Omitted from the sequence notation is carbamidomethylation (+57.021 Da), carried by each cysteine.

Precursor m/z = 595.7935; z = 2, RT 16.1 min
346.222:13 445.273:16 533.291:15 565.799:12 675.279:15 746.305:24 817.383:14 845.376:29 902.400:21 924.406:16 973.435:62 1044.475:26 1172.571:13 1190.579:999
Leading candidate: [Gln->pyro-Glu]-QDRYEAVGAAK
Confidence: secure
Chemical formula: C51H79N15O18; Calculated monoisotopic mass: 1189.5728 Da; Mass error: -0.3 ppm; Backbone bonds with an ion: 6 of 10; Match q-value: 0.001; Source protein: Polyribonucleotide nucleotidyltransferase (pnp, B8GWZ0); Position in protein: 263-273; Taxon: Caulobacter vibrioides; Order not shown by the fragments: Q1-E5
Labelled peaks:
y5	445.273
b5	675.279
b6	746.305
a7	817.383
b7	845.376
b8	902.400
b9	973.435
b10	1044.475
precursor	1190.579

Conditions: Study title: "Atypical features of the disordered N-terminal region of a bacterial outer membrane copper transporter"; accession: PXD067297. The sample comes from Caulobacter vibrioides NA1000. Experimental condition: strain: NA1000; medium: PYE. Proteolysis: trypsin. The mass spectrometer used for acquisition was timsTOF Pro.